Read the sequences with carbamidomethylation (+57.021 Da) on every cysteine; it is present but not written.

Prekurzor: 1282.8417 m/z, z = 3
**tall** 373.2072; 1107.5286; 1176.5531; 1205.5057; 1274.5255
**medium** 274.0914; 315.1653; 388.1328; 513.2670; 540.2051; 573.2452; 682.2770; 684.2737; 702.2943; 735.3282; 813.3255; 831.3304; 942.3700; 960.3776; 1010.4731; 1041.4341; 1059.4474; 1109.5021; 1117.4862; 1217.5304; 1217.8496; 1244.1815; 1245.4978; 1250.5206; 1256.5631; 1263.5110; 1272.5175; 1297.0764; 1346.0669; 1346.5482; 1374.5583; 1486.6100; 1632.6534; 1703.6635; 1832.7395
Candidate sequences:
1) EEEGKEEEVGEEEEAEGGEEAAKS(ph)PPAEEAAS(ph)PEK, probability 99%
Calculated monoisotopic mass: 3845.5089 Da
Mass error: -1.5 ppm
Bond coverage: 15 of 34
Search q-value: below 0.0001
Protein: IF rod domain-containing protein (EGK_02917, G7N3J3)
Location: 326-360
Organism: Macaca mulatta
Assignments: 373.2072 (y3) | 540.2051 (y4) | 682.2770 (y6) | 1205.5057 (y11) | 388.1328 (b3) | 573.2452 (b5) | 702.2943 (b6) | 831.3304 (b7) | 960.3776 (b8) | 1059.4474 (b9) | 1245.4978 (b11) | 1374.5583 (b12) | 1632.6534 (b14) | 1703.6635 (b15) | 1832.7395 (b16) | 513.2670 (y5-98) | 1010.4731 (y10-98) | 1107.5286 (y11-98) | 1274.5255 (y12-98) | 684.2737 (b6-18) | 813.3255 (b7-18) | 942.3700 (b8-18) | 1041.4341 (b9-18) | 1272.5175 (b24-98^2) | 1346.5482 (a12) | 315.1653 (int EGK)

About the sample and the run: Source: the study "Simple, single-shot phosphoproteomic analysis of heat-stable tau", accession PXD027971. Species listed for the study: Macaca mulatta and Rattus norvegicus. Recorded for this sample: material: dorsolateral prefrontal cortex; time: 15.5 years of age; age group: young; extract: heat-stable fraction, TiO2 phosphopeptide enrichment. Peptides were produced with trypsin as the protease. The measurements were made on Q Exactive.